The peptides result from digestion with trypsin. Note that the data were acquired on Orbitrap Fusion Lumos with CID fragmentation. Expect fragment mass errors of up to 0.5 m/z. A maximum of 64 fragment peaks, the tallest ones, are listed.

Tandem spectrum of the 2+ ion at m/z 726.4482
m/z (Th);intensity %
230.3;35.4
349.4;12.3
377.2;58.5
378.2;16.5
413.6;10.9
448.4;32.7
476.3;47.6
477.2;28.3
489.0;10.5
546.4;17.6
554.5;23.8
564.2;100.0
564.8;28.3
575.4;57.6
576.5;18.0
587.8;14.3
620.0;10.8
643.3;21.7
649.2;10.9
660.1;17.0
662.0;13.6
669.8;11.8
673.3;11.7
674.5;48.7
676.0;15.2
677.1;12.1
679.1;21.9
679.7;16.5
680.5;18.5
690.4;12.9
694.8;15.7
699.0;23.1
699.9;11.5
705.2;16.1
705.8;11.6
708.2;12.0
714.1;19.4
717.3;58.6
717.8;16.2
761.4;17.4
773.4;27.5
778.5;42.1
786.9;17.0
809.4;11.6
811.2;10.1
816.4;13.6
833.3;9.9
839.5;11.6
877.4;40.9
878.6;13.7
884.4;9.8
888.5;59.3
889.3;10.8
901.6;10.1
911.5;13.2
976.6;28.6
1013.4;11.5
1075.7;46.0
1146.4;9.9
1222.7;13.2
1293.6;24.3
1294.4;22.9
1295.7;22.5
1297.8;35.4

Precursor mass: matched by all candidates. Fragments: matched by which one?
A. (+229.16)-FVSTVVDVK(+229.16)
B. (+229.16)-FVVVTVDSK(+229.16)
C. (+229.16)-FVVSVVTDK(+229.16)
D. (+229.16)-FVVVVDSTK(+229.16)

Candidate D: (+229.16)-FVVVVDSTK(+229.16).

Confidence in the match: near certain
Matched peaks:
m/z 564.2: y3
m/z 778.5: y5
m/z 877.4: y6
m/z 976.6: y7
m/z 489.0: y7++
m/z 1075.7: y8
m/z 377.2: b1
m/z 476.3: b2
m/z 575.4: b3
m/z 674.5: b4
m/z 773.4: b5
m/z 888.5: b6
m/z 546.4: y3-H2O
m/z 761.4: y5-NH3
m/z 349.4: a1
m/z 448.4: a2
m/z 717.3: p-H2O++
m/z 378.2: b1 M+1
m/z 576.5: b3 M+1
m/z 878.6: y6 M+1
m/z 889.3: b6 M+1